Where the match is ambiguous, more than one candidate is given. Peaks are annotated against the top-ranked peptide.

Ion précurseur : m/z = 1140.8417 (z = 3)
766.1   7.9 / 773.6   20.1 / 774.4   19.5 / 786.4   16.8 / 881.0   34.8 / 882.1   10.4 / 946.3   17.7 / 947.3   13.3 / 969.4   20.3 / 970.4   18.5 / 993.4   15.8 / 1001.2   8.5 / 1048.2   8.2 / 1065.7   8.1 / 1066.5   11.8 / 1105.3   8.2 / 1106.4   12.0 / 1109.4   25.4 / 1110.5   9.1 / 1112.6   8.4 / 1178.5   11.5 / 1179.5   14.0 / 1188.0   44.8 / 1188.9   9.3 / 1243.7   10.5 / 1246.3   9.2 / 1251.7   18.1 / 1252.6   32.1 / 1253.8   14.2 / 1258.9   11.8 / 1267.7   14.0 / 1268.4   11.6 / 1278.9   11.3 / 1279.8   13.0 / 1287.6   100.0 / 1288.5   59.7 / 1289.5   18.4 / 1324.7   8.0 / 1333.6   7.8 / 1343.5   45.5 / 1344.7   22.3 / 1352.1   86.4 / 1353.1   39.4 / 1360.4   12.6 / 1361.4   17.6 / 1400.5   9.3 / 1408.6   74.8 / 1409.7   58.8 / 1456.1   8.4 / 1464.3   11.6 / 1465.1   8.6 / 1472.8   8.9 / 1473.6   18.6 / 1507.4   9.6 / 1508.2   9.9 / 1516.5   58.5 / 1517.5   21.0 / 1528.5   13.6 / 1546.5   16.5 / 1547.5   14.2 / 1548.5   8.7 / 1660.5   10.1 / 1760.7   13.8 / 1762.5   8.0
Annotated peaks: {"1287.6": "y23 2+", "1352.1": "y24 2+", "1408.6": "y25 2+", "1516.5": "y27 2+", "1188.0": "y21 2+", "881.0": "y16 2+", "1109.4": "y10", "946.3": "y9", "1361.4": "b23 2+", "786.4": "y8", "1546.5": "y14", "1760.7": "y16", "1528.5": "y14-H2O", "947.3": "y9 isotope", "1360.4": "y12", "1660.5": "b14", "1246.3": "y11", "1110.5": "y10 isotope", "1472.8": "y26 2+"}
Proposed peptide: FNQSQLEAEENEQITIADNHYC(cam)SSGQGQGR(+10)
P(correct): 99%
Other candidates: none close
Modifications: carbamidomethylation on C22 and a heavy SILAC label on R30
Formula: C133[13C]6H212N40[15N]4O55S
Bonds covered: 14 of 29
Protein match: TBC1 domain family member 5 (TBC1D5, Q92609)
Protein positions: 655-684
Protein's organism: Homo sapiens
Stretches of unproven order: F1-Q3, A8-E9, E10-I14, T15-I16, A17-D18, S24-R30

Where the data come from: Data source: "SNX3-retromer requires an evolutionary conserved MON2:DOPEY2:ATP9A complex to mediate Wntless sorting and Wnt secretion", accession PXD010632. Organism of origin: Homo sapiens. The sample: strain: RPE-1; material: cell lysate; extract: GFP nanotrap immunoprecipitation; silac channels: GFP (light), GFP-SNX3 (medium), GFP-SNX12 (heavy). Digestion was done with trypsin. Mass spectrometer: LTQ Orbitrap Velos. Fragmentation method: CID. MS2 resolution: low (0.5 m/z tolerance).